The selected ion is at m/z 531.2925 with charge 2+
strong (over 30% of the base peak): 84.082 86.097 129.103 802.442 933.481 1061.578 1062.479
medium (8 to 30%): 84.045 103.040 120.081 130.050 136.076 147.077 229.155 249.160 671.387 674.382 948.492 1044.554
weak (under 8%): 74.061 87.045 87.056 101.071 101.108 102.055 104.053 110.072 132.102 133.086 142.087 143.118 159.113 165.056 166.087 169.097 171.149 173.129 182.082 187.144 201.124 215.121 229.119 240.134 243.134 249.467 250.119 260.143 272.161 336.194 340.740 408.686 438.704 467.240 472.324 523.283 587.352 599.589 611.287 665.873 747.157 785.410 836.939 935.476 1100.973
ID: KMQSDLARL
Estimated confidence: 99%
Mods: none; Elemental formula: C44H80N14O14S; Calculated monoisotopic mass: 1060.5699 Da; Intensity explained: 48%; Source protein: Periplakin (PPL, O60437); Protein positions: 51-59; Taxon: Homo sapiens; Neutral mass: 1060.570 Da; Stretches of unproven order: L6-R8
Annotation: y1 (132.102), y4 (472.324), y5 (587.352), y6 (674.382), y7 (802.442), y8 (933.481), y8^2 (467.240), b2 (260.143), y7-NH3 (785.410), a1 (101.108), precursor (1061.578), imm. Q-NH3 (84.045), imm. K-NH3 (84.082), imm. L/I (86.097), imm. Q (101.071), imm. M (104.053)

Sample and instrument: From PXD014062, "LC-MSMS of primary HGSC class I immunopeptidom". Organism of origin: Homo sapiens. Experimental condition: material: ovarian tumor tissue; clinical group: high-grade serous ovarian carcinoma; extract: MHC class I immunoprecipitated peptides (W6/32). Note that the peptides were measured with no protease digestion. Mass spectrometer: Q Exactive HF.